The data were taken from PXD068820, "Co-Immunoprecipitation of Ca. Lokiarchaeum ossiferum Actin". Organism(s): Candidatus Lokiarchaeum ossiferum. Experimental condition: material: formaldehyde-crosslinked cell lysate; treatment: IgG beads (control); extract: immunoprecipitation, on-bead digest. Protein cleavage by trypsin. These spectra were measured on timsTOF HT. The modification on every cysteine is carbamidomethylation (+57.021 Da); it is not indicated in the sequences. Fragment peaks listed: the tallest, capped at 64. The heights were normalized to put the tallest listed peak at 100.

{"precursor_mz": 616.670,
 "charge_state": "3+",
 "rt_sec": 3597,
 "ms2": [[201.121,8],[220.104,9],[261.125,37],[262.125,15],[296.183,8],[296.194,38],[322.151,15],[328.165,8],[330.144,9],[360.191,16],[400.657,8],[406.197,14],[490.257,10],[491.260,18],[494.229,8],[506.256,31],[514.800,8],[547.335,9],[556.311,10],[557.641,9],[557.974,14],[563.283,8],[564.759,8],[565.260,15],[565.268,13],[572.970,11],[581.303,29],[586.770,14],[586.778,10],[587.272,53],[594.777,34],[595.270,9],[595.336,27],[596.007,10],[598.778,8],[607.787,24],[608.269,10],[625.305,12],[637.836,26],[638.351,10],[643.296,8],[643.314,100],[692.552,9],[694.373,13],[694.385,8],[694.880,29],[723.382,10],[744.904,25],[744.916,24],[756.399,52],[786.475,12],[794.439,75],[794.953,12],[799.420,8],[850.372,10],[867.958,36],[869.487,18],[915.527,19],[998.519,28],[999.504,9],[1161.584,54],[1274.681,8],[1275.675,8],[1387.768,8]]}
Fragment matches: {"506.26": "y5", "643.31": "y6", "756.40": "y7", "869.49": "y8", "998.52": "y9", "1161.58": "y10", "581.30": "y10++", "1274.68": "y11", "637.84": "y11++", "1387.77": "y12", "694.39": "y12++", "744.90": "y13++", "794.44": "y14++", "867.96": "y15++", "261.13": "b2", "360.19": "b3", "625.31": "y6-H2O", "491.26": "y9-NH3++", "296.19": "b3-CH4SO", "556.31": "b5-H2O", "786.48": "b7-CH4SO", "595.34": "prec-CH4SO+++", "201.12": "int(VT)", "406.20": "int(LYE)", "1275.68": "y11 M+1"}
Proposed sequence: IM[Oxidation]VTLLYELIHSGNTK
How sure: 0.99
Mods: oxidation on M2 | Share of listed intensity explained: 57% | Cleavages seen: 11 of 15 | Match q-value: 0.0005 | From protein: 3-ketoacyl-CoA thiolase (NEF87_001581, A0ABY6HP46) | Position in protein: 443-458 | Organism: Candidatus Lokiarchaeum | Observed mass: 1846.988 Da | Order taken from the database: S12-K16